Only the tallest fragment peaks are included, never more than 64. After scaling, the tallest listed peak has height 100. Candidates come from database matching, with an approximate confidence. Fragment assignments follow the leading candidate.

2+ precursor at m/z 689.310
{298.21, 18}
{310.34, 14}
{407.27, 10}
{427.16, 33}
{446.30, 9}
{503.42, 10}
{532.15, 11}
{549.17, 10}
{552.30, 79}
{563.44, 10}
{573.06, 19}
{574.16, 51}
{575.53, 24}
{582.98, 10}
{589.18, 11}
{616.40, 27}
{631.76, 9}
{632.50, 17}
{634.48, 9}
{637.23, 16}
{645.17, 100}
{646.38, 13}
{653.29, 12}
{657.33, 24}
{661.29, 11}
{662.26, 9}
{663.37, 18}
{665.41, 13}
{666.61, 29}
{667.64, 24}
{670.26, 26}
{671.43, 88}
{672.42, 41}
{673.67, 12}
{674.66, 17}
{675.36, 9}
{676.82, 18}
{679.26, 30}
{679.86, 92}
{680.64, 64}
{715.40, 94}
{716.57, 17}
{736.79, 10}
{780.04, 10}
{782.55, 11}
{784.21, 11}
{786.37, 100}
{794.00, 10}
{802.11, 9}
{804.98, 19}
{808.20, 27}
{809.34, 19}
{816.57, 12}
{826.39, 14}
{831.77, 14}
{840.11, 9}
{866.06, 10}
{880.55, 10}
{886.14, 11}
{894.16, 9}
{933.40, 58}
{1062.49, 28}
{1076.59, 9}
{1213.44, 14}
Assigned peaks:
b2-H2O 298.21
b3-H2O 427.16
y4 552.30
b4-H2O 574.16
b5 663.37
precursor-H2O²⁺ 679.86
y5 715.40
y5 M+1 716.57
y6 786.37
b6 826.39
y7 933.40
y8 1062.49
b9-H2O 1213.44
Best hit: EWEFAYNQYK
ID confidence: confident
Close rivals: none
Modifications: none
Chemical formula: C66H84N14O19
Theoretical neutral mass: 1376.6037 Da
Matched intensity: 39%
Bond coverage: 5 of 9
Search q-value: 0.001

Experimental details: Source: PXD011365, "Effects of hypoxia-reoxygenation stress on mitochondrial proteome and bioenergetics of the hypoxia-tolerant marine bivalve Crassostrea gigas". Sample source (organism): Magallana gigas. Recorded for this sample: material: gill mitochondria. The proteins underwent trypsin digestion. The experiment used CID for fragmentation. Fragment tolerance: 0.5 m/z.